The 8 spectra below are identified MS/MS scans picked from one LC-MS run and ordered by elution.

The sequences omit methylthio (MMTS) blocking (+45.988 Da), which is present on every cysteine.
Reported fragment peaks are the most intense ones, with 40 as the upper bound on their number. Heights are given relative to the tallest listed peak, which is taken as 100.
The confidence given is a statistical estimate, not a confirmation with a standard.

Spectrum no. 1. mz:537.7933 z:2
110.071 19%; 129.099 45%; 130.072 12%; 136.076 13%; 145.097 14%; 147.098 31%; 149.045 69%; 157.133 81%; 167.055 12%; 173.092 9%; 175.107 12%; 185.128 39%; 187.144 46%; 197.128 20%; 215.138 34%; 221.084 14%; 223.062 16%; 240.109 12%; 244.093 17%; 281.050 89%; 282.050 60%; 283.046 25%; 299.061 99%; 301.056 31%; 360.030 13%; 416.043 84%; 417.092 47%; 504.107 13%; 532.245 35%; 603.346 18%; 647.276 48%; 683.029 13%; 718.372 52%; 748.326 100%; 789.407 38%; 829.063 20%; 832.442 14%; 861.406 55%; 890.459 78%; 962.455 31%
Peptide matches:
#1 ALTADQQSLK 90%
Annotated peaks: 157.133 = a2 | 185.128 = b2 | 603.346 = y5 | 718.372 = y6 | 789.407 = y7 | 890.459 = y8

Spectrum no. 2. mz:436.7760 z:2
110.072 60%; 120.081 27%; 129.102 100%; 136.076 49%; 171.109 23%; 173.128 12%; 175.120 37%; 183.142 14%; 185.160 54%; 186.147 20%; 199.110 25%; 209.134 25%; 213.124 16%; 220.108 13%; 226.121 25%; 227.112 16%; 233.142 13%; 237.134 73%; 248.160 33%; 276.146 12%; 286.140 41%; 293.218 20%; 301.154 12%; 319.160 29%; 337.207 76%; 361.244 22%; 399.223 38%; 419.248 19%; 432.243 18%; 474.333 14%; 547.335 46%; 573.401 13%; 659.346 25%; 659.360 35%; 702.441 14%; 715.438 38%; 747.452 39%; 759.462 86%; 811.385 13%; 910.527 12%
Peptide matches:
#1 IGEVIITK 99%
Annotated peaks: 129.102 = y1-H2O | 248.160 = y2 | 361.244 = y3 | 399.223 = b4 | 474.333 = y4 | 573.401 = y5 | 702.441 = y6 | 759.462 = y7

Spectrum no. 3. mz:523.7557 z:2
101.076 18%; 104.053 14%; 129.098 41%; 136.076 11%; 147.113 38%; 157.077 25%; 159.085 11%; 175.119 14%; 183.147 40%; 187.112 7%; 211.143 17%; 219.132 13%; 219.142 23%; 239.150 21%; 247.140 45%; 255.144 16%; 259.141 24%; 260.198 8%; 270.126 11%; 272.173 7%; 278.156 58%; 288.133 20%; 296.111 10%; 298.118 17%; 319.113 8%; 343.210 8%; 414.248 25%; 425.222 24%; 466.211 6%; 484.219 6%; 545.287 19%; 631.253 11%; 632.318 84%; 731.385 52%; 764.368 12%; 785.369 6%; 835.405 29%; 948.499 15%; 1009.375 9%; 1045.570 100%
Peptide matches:
#1 EWVSMAAPR 99%
Annotated peaks: 104.053 = imm M | 175.119 = y1 | 255.144 = y2-NH3 | 272.173 = y2 | 288.133 = a2 | 298.118 = b2-H2O | 343.210 = y3 | 414.248 = y4 | 484.219 = b4-H2O | 545.287 = y5 | 632.318 = y6 | 731.385 = y7

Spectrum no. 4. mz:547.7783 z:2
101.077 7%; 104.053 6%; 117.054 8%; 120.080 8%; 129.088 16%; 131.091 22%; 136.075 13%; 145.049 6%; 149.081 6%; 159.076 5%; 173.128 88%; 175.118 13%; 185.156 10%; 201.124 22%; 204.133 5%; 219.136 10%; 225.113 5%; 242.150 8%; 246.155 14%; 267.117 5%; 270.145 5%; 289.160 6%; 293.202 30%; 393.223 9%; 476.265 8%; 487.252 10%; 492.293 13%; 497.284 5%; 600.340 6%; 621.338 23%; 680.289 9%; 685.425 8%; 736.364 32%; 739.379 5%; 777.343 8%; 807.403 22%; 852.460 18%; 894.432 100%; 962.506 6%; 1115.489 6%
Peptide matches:
#1 SLSADEVFAR 99%
Annotated peaks: 120.080 = imm F | 159.076 = internal SA | 173.128 = a2 | 175.118 = y1 | 201.124 = b2 | 246.155 = y2 | 270.145 = b3-H2O | 393.223 = y3 | 492.293 = y4 | 621.338 = y5 | 736.364 = y6 | 807.403 = y7 | 894.432 = y8

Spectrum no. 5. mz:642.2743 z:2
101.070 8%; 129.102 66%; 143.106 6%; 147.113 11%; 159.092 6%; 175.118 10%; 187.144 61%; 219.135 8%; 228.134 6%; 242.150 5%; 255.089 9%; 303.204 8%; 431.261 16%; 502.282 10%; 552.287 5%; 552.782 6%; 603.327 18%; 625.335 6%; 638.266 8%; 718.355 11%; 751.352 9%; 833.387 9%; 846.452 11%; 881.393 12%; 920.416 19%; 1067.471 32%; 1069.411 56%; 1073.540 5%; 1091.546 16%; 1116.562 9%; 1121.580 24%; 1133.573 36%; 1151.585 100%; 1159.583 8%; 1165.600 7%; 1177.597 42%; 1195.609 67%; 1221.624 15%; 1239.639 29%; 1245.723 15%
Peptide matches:
#1 TLCSDDTPMVR 99%
Annotated peaks: 175.118 = y1 | 187.144 = a2 | 502.282 = y4 | 603.327 = y5 | 718.355 = y6 | 833.387 = y7 | 920.416 = y8 | 1069.411 = y9

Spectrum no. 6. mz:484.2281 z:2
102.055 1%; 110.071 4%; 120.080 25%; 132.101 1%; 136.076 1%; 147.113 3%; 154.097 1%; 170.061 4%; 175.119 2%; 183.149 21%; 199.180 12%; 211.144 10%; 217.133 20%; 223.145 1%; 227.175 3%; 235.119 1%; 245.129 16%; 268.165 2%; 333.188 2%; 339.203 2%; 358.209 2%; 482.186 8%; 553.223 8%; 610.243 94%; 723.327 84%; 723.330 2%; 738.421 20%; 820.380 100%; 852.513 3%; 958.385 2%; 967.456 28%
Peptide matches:
#1 FPLGACGTR 99%
Annotated peaks: 120.080 = imm F | 175.119 = y1 | 183.149 = internal PL-CO | 211.144 = internal PL | 217.133 = a2 | 245.129 = b2 | 268.165 = internal PLG | 333.188 = y3 | 339.203 = internal PLGA | 358.209 = b3 | 482.186 = y4 | 553.223 = y5 | 610.243 = y6 | 723.327 = y7 | 820.380 = y8

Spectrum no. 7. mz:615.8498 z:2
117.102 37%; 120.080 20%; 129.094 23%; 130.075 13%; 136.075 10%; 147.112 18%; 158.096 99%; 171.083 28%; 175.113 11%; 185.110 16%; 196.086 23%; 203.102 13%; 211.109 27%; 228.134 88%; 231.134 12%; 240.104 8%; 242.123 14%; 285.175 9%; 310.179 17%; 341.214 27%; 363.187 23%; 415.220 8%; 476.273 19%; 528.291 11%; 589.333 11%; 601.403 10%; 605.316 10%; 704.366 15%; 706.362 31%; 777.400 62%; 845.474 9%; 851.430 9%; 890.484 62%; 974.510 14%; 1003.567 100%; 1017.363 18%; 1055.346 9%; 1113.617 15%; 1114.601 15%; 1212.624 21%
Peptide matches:
#1 VQLLATEISEK 99%
Annotated peaks: 147.112 = y1 | 211.109 = b2-NH3 | 228.134 = b2 | 363.187 = y3 | 415.220 = internal LATE | 476.273 = y4 | 605.316 = y5 | 706.362 = y6 | 777.400 = y7 | 890.484 = y8 | 1003.567 = y9 | 1113.617 = y10-H2O | 1114.601 = y10-NH3

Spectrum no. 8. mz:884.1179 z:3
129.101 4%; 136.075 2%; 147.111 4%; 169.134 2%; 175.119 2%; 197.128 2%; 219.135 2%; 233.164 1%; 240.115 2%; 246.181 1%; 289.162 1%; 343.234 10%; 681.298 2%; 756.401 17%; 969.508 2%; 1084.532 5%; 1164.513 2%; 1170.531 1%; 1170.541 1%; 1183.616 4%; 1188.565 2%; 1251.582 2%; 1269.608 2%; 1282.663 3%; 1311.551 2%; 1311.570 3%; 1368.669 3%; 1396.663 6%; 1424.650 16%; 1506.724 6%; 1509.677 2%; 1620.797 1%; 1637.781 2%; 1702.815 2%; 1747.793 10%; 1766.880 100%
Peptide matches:
#1 EKPQEADGIDSVVVVDNVPQVGAER 90%
Annotated peaks: 175.119 = y1 | 756.401 = y7 | 969.508 = y9 | 1084.532 = y10 | 1170.531 = b11 | 1183.616 = y11 | 1188.565 = y23-NH3^2 | 1251.582 = b12-H2O | 1269.608 = b12 | 1282.663 = y12 | 1368.669 = b13

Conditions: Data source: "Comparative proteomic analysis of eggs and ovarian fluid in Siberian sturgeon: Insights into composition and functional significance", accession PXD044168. Species: Acipenser baerii. The proteins had been digested by trypsin. Instrument of acquisition: Orbitrap Exploris 480.